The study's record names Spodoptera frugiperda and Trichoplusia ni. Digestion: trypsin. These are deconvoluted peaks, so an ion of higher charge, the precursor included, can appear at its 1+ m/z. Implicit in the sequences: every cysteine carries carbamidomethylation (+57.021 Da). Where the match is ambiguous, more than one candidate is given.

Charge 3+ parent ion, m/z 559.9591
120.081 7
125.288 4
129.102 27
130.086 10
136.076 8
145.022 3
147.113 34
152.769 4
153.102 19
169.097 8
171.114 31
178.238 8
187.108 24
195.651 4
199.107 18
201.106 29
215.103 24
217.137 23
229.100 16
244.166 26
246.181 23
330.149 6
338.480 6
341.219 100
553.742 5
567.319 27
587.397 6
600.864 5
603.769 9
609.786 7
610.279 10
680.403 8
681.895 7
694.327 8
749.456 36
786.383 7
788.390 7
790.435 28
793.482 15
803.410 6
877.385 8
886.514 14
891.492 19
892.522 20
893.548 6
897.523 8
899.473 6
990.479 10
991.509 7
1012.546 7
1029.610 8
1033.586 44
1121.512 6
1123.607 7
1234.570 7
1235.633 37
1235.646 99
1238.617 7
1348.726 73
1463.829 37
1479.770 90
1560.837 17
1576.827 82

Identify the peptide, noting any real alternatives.
* TPMISDFHYNIIVK (confidence 99%)

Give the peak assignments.
341.219 is int. NII, 1235.646 is y10, 1479.770 is y12, 1576.827 is y13, 1348.726 is y11, 1033.586 is y8, 749.456 is y6, 147.113 is y1, 171.114 is a2, 201.106 is int. PM-CO, 129.102 is y1-H2O, 246.181 is y2, 199.107 is b2, 229.100 is int. PM, 886.514 is y7, 130.086 is y1-NH3, 603.769 is b10 2+, 136.076 is imm(Y), 120.081 is imm(F), 330.149 is b3

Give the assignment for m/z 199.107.
That peak, m/z 199.107, is b2: the first 2 residues (TP), charge 1+.

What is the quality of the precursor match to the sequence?
That is an error of -2.5 ppm, since the calculated m/z is 559.9605.

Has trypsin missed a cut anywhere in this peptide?
It has none.